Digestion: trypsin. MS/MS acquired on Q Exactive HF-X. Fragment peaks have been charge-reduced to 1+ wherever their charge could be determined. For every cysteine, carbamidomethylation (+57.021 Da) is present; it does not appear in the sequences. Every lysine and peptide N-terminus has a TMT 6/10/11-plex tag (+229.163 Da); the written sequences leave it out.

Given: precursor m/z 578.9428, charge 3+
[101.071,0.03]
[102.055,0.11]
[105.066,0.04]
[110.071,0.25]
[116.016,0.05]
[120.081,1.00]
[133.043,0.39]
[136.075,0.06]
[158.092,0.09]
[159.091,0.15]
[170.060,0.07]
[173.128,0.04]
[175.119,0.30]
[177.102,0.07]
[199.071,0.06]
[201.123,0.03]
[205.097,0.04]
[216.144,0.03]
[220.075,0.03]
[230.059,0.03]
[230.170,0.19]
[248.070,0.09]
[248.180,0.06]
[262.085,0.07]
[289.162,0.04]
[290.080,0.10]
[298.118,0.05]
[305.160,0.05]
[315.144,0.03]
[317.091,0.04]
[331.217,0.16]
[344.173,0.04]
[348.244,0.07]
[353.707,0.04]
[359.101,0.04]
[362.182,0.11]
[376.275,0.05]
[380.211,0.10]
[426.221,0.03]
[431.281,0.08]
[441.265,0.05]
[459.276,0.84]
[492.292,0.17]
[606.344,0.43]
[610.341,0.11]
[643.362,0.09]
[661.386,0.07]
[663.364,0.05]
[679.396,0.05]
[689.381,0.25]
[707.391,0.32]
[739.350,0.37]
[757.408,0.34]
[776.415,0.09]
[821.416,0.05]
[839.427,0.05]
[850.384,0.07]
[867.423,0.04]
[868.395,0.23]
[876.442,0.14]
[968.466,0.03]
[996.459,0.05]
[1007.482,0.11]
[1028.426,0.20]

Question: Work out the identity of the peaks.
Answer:
m/z 175.119: y1
m/z 492.292: y4
m/z 739.350: y6
m/z 868.395: y7
m/z 1028.426: y8
m/z 331.217: b1
m/z 459.276: b2
m/z 606.344: b3
m/z 707.391: b4
m/z 867.423: b5
m/z 996.459: b6
m/z 158.092: y1-NH3
m/z 305.160: y2-NH3
m/z 362.182: y3-NH3
m/z 441.265: b2-H2O
m/z 689.381: b4-H2O
m/z 431.281: a2
m/z 679.396: a4
m/z 839.427: a5
m/z 968.466: a6
m/z 173.128: int SI-CO
m/z 177.102: int GF-CO
m/z 201.123: int SI
m/z 205.097: int GF
m/z 220.075: int CS-CO
m/z 230.059: int CS-H2O
m/z 248.070: int CS
m/z 262.085: int TC
m/z 290.080: int CE
m/z 101.071: Imm-Q
m/z 102.055: Imm-E
m/z 120.081: Imm-F
m/z 133.043: Imm-C(cam)
m/z 230.170: cleaved tag

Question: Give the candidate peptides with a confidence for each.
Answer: TQFTCECSIGFR
Confidence: 0.99
Other contenders: none in contention